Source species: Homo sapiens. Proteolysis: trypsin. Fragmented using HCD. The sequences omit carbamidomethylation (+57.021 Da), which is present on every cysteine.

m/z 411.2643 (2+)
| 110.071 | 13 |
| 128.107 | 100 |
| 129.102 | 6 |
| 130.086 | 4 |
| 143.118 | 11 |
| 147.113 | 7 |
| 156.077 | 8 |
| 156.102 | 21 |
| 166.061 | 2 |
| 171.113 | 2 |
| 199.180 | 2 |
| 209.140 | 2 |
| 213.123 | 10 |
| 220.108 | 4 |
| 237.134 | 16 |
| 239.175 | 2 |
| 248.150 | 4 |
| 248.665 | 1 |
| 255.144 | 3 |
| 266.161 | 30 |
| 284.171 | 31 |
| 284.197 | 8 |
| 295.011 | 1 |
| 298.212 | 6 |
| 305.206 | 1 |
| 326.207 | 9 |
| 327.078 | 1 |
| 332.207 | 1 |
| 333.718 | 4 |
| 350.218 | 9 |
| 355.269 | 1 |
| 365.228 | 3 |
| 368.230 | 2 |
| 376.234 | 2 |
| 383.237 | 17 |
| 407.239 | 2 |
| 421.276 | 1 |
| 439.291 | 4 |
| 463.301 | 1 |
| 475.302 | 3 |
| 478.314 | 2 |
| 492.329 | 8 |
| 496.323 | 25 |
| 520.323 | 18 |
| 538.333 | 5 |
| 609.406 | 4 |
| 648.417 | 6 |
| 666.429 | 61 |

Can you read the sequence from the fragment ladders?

With a charge of 2+, the precursor at m/z 411.2643 amounts to 820.514 Da as a neutral molecule.

y series from the C-terminal end, starting value H2O + H+ (19.018):
y1 147.113: +128.095 = K
y2 284.171: +137.058 = H
y3 383.237: +99.066 = V
y4 496.323: +113.086 = L/I
y5 609.406: +113.083 = L/I
y6 666.429: +57.023 = G
Interval from the last y ion to the full peptide (MH+): 155.09 = L/I with the terminal +42.01

The b ladder begins at 1.007 (a proton) and is read from the N-terminus:
b1 156.102: +155.095 = L/I with the terminal +42.01
b2 213.123: +57.021 = G
b3 326.207: +113.084 = L/I
b4 439.291: +113.084 = L/I
Going from the last b ion to the whole peptide (MH+ minus water): 364.22 = an unread stretch

For the matched peptide, [+42.0106]-IGLIVHK, the calculated mass is 820.517 Da. The ladders do not distinguish L from I.

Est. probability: 0.99
Fragment ions: 110.071 imm H, 128.107 a1, 129.102 y1-H2O, 130.086 y1-NH3, 143.118 int. GL-CO, 147.113 y1, 156.102 b1, 171.113 int. GL, 209.140 int. VH-CO, 213.123 b2, 237.134 int. VH, 248.665 y4 2+, 266.161 y2-H2O, 284.171 y2, 284.197 int. GLI, 298.212 a3, 305.206 y5 2+, 326.207 b3, 333.718 y6 2+, 350.218 int. IVH, 365.228 y3-H2O, 383.237 y3, 421.276 b4-H2O, 439.291 b4, 463.301 int. LIVH, 478.314 y4-H2O, 496.323 y4, 609.406 y5, 666.429 y6